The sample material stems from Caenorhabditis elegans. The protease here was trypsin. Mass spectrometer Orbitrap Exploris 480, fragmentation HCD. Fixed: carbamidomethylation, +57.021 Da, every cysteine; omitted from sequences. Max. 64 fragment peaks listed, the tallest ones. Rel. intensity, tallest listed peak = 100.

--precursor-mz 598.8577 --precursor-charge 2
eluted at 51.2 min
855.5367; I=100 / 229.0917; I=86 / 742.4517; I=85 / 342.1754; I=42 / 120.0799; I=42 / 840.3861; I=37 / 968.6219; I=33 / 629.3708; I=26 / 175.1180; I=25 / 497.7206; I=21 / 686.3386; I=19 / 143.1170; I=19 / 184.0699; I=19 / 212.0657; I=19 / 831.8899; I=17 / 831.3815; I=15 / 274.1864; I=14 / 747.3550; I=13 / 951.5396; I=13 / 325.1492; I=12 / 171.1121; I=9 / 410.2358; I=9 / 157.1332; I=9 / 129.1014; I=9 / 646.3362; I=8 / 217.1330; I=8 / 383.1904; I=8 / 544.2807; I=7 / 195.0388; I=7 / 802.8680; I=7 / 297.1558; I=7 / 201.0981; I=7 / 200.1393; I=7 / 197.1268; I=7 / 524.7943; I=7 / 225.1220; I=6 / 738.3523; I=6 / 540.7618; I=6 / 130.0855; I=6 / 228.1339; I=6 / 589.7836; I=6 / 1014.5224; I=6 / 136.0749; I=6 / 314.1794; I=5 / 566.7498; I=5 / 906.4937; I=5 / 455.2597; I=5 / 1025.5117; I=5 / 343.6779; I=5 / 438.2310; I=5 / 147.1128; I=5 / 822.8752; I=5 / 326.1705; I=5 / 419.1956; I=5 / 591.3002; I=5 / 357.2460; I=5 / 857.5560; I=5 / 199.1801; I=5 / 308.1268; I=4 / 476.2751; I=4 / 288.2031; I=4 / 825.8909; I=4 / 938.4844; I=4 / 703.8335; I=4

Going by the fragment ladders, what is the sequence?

The neutral mass is 1195.701 Da for the 2+ precursor at m/z 598.8577.

We read the y series from the C-terminus, starting from water plus a proton (19.018):
y1 175.1180: +156.1002 = R
y2 288.2031: +113.0851 = L/I
y? 629.3708: +341.1677 = an unread stretch
y? 742.4517: +113.0809 = L/I
y? 855.5367: +113.0850 = L/I
y? 968.6219: +113.0852 = L/I
From the last y ion to the intact peptide (MH+): 228.09 = a gap that may be M + P, or N + N (this step gives no order)

The b ions, taken from the N-terminus, build up from a proton (1.007):
b2 229.0917: +228.0844 = a gap that may be M + P, or N + N (this step gives no order)
b3 342.1754: +113.0837 = L/I
b4 455.2597: +113.0843 = L/I

That gives (228.0844 Da)LLL(341.1677 Da)LR; these steps do not settle the rest. Read L as L or I.

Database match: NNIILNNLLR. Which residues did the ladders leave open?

- NN: calculated 228.086, observed 228.0844
- NNL: calculated 341.170, observed 341.1677
The peptide's calculated mass is 1195.704 Da.

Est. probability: 99%
Fragment assignments: 855.5367 y7, 229.0917 b2, 742.4517 y6, 342.1754 b3, 968.6219 y8, 629.3708 y5, 175.1180 y1, 212.0657 b2-NH3, 325.1492 b3-NH3, 201.0981 a2, 200.1393 NI-CO internal, 228.1339 NI internal, 314.1794 a3, 455.2597 b4, 438.2310 b4-NH3, 288.2031 y2